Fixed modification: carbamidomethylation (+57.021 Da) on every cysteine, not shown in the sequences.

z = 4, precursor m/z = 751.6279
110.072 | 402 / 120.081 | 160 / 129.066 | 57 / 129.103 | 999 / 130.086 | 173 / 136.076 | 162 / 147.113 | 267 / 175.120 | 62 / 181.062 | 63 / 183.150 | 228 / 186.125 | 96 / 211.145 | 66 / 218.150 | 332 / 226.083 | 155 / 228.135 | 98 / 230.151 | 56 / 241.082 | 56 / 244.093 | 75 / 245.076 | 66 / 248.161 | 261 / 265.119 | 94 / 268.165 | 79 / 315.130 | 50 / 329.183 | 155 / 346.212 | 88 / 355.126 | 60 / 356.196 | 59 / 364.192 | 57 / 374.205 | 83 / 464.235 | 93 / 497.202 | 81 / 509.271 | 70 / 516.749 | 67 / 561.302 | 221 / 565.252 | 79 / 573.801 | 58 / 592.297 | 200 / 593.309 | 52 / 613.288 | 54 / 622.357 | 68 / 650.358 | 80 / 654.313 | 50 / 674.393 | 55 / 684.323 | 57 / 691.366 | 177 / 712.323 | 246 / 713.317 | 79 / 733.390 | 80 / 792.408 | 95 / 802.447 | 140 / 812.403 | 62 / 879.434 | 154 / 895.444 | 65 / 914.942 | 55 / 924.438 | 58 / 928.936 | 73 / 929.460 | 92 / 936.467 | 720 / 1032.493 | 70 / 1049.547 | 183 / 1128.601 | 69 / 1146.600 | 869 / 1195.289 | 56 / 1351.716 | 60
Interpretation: TGKSYLMNHLAGQNHGFPLGSTVQSETK at M+1 90%
Mods: none
Elemental formula: C130H204N38O42S
Intensity explained: 72%
Peaks accounted for: 110.072 -> immonium H | 120.081 -> immonium F | 129.066 -> int AG | 129.103 -> y1-H2O | 130.086 -> y1-NH3 | 136.076 -> immonium Y | 147.113 -> y1 | 183.150 -> int PL-CO | 186.125 -> int GK | 211.145 -> int PL | 228.135 -> int VQ | 230.151 -> y2-H2O | 248.161 -> y2 | 268.165 -> int PLG | 329.183 -> int TVQ | 346.212 -> a4 | 356.196 -> b4-H2O | 374.205 -> b4 | 464.235 -> y4 | 516.749 -> b9^2 | 573.801 -> y11^2 | 592.297 -> y5 | 622.357 -> a6 | 650.358 -> b6 | 691.366 -> y6 | 792.408 -> y7 | 879.434 -> y8 | 895.444 -> b8 | 928.936 -> b17^2 | 929.460 -> y18^2 | 936.467 -> y9 | 1032.493 -> b9 | 1049.547 -> y10 | 1128.601 -> y11-H2O | 1146.600 -> y11

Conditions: The sample is from Homo sapiens. The enzyme used for digestion was trypsin. Dissociation method: HCD.